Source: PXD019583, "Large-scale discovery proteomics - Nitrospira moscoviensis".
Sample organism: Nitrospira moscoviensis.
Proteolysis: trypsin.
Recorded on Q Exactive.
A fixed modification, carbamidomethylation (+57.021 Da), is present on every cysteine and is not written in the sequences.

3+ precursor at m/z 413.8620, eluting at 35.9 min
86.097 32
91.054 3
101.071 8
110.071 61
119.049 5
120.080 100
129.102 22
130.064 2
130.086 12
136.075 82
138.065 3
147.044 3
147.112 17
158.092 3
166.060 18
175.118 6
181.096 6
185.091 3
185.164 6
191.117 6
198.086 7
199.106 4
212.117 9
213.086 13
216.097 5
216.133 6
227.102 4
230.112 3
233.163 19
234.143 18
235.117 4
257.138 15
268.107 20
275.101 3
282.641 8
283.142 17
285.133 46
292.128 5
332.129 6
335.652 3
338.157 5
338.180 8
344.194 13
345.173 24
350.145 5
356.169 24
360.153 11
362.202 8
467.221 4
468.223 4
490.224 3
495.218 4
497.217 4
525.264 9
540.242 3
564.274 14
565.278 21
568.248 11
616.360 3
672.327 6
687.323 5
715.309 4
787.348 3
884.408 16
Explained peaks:
imm Q: 101.071
imm H: 110.071
imm F: 120.080
y1-H2O: 129.102
y1-NH3: 130.086
imm Y: 136.075
y1: 147.112
int PD-CO: 185.091
a2: 191.117
int QS-H2O: 198.086
int PD: 213.086
int QS: 216.097
y2-H2O: 216.133
y2: 234.143
int HP: 235.117
int FH-CO: 257.138
int FH: 285.133
int YQ: 292.128
b3-H2O: 338.157
y3-H2O: 344.194
y3-NH3: 345.173
int HPD: 350.145
b3: 356.169
int PDF: 360.153
y3: 362.202
y4: 525.264
b5: 568.248
y5: 672.327
a6: 687.323
b6: 715.309
y6: 787.348
y7: 884.408
Interpretation: AFHPDFYQSK
Estimated confidence: 99%
Close rivals: none found
Monoisotopic mass: 1238.5720 Da; Precursor error: -6.3 ppm; Share of listed intensity explained: 70%; Bond coverage: 7 of 9; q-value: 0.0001; Protein: Co-chaperone protein HscB (Hsc20) (hscB, A0A0K2GIA3); Position in protein: 74-83; Measured neutral mass: 1238.564 Da; Order not fixed by the main ion series: A1-H3